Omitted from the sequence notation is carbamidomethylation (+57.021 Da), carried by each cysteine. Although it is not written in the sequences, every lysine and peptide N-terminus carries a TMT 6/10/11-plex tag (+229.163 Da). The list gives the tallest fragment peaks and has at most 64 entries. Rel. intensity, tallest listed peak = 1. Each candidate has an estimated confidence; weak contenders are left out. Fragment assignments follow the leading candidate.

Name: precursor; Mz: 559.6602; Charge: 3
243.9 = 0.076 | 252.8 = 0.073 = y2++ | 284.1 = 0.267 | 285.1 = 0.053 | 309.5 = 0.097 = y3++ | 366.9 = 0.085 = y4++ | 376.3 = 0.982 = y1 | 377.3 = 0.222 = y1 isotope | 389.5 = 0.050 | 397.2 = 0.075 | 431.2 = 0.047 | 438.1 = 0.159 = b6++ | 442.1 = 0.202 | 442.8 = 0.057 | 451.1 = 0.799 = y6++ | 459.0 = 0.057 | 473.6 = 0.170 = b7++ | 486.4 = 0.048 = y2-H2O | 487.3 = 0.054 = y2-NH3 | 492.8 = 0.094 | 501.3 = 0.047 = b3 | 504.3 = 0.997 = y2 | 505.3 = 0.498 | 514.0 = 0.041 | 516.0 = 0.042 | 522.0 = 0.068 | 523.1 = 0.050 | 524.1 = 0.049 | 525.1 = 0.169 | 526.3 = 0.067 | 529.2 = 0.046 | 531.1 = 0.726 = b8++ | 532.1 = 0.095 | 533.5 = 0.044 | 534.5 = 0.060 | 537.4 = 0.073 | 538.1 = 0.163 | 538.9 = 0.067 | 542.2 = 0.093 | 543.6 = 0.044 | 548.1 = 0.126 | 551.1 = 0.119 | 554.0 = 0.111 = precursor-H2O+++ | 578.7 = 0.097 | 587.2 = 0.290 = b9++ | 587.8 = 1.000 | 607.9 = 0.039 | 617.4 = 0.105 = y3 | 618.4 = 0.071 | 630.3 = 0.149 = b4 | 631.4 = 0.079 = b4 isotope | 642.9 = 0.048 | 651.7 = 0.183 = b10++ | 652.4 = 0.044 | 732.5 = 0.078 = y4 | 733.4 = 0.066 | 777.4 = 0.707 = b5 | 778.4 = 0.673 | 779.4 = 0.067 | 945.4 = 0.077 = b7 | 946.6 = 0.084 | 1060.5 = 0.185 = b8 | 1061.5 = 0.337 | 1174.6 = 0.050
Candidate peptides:
1. GLTEFPADLQK [firm]
Modifications: only the fixed ones
Chemical formula: C71[13C]8H127N15[15N]2O22
Theoretical neutral mass: 1675.9551 Da
Mass error: +2.2 ppm
Bonds covered: 8 of 10
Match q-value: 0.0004
Protein: Leucine-rich repeat-containing protein 57 (LRRC57, Q8N9N7)

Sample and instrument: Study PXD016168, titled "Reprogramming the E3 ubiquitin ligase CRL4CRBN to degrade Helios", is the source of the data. Organism of origin: Homo sapiens. Recorded for this sample: run type: fraction series; strain: Jurkat; material: cells; health: T-cell acute lymphoblastic leukemia cell line; time: 4 hours; tmt channels: vehicle (DMSO) x3, ALV1 1 µM, ALV2 1 µM; fraction: 1. The sample was digested using trypsin. Acquisition details: instrument Orbitrap Fusion Lumos, fragmentation CID. The fragment scans are low resolution (about ±0.5 m/z).